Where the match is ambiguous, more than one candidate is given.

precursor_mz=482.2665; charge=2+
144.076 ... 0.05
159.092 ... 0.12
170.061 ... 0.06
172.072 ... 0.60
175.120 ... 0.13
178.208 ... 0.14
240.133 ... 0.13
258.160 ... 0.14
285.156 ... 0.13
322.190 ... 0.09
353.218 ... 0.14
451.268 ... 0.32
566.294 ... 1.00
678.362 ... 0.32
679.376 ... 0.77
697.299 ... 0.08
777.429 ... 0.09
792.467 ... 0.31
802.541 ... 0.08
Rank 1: GNLLDYLR
Estimated probability: 99%
Calculated monoisotopic mass: 962.5185 Da
Precursor error: -0.1 ppm
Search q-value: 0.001
Protein: Tyrosine-protein kinase (LOC118275722, A0A9R0DEI7)
Position in protein: 349-356
Organism: Spodoptera frugiperda
Measured neutral mass: 962.518 Da
Residues the ladder does not order: G1-N2, Y6-L7
Peaks accounted for:
144.076 ... 0.05 [a2+]
159.092 ... 0.12 [unassigned]
170.061 ... 0.06 [unassigned]
172.072 ... 0.60 [b2+]
175.120 ... 0.13 [y1+]
178.208 ... 0.14 [unassigned]
240.133 ... 0.13 [unassigned]
258.160 ... 0.14 [unassigned]
285.156 ... 0.13 [b3+]
322.190 ... 0.09 [unassigned]
353.218 ... 0.14 [unassigned]
451.268 ... 0.32 [y3+]
566.294 ... 1.00 [y4+]
678.362 ... 0.32 [unassigned]
679.376 ... 0.77 [y5+]
697.299 ... 0.08 [unassigned]
777.429 ... 0.09 [unassigned]
792.467 ... 0.31 [y6+]
802.541 ... 0.08 [unassigned]

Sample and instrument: Organisms in this study: Spodoptera frugiperda and Trichoplusia ni. Sample details: strain: High Five; material: cells; extract: tryptic peptides, high pH reversed-phase prefractionated; method: MaxQuant Andromeda peak list, HCD FTMS. The proteins underwent trypsin digestion. Charge deconvolution was applied to those fragments whose charge was readable.